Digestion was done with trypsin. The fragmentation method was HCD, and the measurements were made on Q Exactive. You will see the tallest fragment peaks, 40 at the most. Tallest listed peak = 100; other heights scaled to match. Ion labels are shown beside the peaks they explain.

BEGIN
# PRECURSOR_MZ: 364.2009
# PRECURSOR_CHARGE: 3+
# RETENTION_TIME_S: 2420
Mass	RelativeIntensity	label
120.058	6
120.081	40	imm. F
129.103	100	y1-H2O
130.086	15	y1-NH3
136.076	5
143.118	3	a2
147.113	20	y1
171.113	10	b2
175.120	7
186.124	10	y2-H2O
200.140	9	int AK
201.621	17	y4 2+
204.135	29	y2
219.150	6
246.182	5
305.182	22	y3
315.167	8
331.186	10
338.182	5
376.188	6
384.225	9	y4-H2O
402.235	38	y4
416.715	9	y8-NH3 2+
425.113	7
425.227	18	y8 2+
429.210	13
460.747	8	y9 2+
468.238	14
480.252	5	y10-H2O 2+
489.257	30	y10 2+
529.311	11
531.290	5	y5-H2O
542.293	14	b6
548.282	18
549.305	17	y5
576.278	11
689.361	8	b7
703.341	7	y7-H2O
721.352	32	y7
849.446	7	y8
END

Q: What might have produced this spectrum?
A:
- LGAKGDFPTGK: 99%